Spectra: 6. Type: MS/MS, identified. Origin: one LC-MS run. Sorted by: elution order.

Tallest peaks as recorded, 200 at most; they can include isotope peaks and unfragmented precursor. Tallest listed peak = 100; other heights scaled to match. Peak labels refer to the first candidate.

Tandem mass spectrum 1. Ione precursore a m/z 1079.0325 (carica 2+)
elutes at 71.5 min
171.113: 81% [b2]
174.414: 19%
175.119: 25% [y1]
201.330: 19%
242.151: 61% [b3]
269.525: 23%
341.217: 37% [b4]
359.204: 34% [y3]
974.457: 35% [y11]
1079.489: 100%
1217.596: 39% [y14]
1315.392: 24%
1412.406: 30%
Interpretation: AVAVVEDANATAAGGGGATSQPSR
Conf.: fairly high
Other possibilities: none found
Intensity explained: 59%
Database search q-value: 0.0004
Organism: Chlamydomonas reinhardtii
Residues the ladder does not order: A1-V2, V5-A10, T11-A13, G14-Q21, P22-S23

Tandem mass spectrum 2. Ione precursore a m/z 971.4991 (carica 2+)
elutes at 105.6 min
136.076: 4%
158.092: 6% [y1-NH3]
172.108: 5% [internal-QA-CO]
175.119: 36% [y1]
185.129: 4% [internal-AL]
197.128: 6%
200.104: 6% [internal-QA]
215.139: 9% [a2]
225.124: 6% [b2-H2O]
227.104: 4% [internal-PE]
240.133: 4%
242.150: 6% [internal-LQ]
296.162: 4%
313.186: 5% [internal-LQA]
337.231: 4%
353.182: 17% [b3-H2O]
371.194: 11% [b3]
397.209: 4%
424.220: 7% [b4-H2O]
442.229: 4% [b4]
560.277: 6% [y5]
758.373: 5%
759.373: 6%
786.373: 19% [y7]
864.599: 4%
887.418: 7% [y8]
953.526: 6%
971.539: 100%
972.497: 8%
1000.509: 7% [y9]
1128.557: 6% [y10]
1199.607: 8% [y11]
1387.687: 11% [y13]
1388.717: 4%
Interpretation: ELQALSTAQLTPEQAADR
Conf.: high
Other possibilities: none found
Intensity explained: 54%
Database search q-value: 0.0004
Organism: Chlamydomonas reinhardtii
Residues the ladder does not order: E1-Q3, S6-T7, P12-E13, Q14-D17

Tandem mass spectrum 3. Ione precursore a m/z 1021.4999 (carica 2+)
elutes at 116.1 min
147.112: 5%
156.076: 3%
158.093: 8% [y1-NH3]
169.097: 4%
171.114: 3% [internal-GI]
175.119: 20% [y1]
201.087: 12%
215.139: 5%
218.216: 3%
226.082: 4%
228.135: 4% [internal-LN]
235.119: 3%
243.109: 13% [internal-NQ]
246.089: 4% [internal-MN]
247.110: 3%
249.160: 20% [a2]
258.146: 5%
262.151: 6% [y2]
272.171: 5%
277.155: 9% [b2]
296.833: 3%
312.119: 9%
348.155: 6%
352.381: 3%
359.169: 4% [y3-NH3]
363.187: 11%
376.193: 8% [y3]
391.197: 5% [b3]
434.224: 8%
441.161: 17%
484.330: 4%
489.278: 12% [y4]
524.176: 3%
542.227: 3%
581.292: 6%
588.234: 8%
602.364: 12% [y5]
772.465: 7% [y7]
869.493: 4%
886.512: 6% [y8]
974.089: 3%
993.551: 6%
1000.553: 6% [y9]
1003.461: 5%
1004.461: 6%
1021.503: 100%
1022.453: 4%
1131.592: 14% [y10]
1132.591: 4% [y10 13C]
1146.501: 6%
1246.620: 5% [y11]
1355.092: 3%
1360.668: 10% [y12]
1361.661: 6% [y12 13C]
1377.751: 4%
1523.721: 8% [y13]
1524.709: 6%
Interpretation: YLNQYNDMNNGILLNSR
Conf.: high
Other possibilities: none found
Intensity explained: 41%
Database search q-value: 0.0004
Organism: Chlamydomonas reinhardtii
Residues the ladder does not order: Y1-L2, G11-I12

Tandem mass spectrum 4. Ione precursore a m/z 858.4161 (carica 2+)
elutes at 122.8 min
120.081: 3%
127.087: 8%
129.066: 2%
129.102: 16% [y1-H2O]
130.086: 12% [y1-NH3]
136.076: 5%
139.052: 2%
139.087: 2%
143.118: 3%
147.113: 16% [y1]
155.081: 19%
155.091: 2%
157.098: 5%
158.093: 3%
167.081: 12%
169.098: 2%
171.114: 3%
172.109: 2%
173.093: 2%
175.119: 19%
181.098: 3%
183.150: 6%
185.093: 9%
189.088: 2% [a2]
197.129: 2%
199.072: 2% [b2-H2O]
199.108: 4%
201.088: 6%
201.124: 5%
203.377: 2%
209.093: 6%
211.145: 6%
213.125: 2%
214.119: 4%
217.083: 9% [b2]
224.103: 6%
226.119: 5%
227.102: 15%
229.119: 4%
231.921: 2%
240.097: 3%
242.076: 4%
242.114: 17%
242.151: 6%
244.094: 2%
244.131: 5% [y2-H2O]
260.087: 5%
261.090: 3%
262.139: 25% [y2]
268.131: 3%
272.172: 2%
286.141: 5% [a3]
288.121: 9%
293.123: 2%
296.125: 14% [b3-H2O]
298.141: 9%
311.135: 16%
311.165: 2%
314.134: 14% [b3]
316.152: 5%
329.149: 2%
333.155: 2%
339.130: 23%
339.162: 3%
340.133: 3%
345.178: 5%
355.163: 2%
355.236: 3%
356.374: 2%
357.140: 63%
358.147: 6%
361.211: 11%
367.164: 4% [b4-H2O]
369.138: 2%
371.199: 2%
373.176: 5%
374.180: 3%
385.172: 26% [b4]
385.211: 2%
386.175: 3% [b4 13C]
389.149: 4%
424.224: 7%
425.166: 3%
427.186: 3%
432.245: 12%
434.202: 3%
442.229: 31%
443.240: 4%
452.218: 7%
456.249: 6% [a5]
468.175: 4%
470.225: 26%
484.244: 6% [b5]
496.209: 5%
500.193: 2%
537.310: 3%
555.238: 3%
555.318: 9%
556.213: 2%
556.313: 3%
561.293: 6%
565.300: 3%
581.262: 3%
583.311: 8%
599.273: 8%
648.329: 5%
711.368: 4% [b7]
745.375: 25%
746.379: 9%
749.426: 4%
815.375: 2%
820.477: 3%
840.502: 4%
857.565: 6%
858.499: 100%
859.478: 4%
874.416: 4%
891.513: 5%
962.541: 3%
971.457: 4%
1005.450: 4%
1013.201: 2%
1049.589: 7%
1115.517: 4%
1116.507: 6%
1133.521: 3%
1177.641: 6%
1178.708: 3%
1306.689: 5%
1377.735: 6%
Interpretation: DTPAVLNVVVGC(+57.02)NDDK
Conf.: fairly high
Other possibilities: none found
Intensity explained: 18%
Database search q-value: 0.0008
Organism: Chlamydomonas reinhardtii
Residues the ladder does not order: D1-T2, L6-N7, V8-D14

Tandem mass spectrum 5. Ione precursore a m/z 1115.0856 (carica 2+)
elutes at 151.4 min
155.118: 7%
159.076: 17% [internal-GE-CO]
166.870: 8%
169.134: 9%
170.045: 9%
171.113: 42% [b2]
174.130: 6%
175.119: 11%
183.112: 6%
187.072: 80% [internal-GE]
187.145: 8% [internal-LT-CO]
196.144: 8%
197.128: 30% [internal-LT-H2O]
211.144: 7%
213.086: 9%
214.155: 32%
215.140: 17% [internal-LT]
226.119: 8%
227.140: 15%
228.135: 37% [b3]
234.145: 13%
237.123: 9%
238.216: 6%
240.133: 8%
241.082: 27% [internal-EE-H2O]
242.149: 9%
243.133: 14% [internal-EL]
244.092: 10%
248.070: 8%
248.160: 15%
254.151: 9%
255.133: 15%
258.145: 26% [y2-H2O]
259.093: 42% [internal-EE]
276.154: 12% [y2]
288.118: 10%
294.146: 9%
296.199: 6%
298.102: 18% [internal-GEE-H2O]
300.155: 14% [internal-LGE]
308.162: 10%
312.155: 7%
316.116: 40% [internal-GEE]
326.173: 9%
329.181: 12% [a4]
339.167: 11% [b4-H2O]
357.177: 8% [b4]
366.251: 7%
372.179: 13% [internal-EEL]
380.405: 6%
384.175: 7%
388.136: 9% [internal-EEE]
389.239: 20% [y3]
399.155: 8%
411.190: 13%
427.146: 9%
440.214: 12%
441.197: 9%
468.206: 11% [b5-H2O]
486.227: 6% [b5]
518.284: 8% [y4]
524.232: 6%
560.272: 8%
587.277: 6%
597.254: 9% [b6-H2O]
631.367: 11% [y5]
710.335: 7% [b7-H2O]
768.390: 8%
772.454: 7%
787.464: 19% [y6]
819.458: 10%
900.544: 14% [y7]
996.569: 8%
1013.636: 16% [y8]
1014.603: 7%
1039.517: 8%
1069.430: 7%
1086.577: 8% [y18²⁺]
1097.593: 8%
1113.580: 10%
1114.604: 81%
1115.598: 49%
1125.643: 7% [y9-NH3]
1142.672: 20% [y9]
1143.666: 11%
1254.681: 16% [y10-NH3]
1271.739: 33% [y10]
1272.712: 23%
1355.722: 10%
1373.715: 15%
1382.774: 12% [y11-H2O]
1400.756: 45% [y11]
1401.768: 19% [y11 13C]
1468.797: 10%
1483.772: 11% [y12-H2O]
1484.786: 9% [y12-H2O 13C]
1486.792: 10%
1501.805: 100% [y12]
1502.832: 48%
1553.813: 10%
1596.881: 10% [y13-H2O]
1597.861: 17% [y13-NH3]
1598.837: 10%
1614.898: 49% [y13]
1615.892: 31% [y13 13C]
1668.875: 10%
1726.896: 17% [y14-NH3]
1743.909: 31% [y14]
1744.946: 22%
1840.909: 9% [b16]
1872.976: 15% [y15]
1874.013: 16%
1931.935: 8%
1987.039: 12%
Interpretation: GLGEEELTEEELLRLELEK
Conf.: high
Other possibilities: none found
Intensity explained: 57%
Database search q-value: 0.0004
Residues the ladder does not order: E18-K19

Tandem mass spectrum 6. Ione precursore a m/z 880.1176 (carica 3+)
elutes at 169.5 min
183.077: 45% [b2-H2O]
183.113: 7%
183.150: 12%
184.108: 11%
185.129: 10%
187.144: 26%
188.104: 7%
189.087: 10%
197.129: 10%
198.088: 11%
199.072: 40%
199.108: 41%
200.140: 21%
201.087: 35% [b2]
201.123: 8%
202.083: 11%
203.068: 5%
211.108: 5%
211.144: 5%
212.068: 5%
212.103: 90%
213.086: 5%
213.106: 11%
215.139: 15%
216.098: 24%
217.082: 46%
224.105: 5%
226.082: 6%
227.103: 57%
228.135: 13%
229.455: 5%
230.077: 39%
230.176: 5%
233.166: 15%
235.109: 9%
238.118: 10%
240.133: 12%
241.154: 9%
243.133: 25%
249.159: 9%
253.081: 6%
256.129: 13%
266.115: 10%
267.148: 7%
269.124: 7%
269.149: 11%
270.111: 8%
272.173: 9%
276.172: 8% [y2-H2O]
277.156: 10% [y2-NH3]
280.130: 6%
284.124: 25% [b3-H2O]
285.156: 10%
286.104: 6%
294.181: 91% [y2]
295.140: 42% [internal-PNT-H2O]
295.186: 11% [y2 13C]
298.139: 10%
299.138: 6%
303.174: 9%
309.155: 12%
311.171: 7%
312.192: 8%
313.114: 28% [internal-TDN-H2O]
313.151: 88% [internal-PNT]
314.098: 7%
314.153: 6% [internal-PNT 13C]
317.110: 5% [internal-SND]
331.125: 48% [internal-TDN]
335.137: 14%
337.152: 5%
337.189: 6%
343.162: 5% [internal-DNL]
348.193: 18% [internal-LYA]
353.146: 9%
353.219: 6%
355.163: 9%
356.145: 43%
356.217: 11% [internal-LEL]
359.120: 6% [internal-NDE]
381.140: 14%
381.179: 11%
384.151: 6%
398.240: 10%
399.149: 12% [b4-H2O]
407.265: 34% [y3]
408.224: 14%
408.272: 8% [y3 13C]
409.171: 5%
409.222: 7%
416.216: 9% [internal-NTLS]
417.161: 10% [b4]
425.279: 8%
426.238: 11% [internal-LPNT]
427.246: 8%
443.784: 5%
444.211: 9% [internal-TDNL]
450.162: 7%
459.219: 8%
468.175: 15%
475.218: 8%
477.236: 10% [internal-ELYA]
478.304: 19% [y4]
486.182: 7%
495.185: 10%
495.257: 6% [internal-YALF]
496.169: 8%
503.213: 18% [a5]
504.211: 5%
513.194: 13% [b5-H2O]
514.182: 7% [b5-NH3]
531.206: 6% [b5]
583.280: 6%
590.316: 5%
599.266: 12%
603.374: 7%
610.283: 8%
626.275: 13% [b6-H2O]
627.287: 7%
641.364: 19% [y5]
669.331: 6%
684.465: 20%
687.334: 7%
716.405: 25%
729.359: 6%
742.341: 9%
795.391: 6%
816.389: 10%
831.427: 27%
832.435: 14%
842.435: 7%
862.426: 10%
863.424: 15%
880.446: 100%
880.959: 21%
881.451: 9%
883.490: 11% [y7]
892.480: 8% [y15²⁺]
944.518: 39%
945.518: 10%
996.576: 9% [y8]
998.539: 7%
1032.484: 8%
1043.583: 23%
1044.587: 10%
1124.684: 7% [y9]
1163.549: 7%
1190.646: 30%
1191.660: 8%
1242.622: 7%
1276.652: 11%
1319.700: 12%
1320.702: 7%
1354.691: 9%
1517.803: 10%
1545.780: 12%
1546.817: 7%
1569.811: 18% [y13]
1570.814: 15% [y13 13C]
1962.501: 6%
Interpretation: EATDNLPNTLSNDEKLELYALFK
Conf.: high
Other possibilities: none found
Intensity explained: 32%
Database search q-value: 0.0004
Organism: Chlamydomonas reinhardtii
Residues the ladder does not order: E1-A2, T3-D4, L6-N8, T9-L10, S11-E14, E17-L18, F22-K23

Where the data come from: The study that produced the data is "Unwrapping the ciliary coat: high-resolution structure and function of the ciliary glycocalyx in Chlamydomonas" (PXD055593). The origin of the sample is Chlamydomonas reinhardtii. Recorded for this sample: strain: M32; genotype: wild type; material: isolated cilia. The sample was digested using trypsin. Instrument used: Q Exactive HF. Fragmentation used: HCD.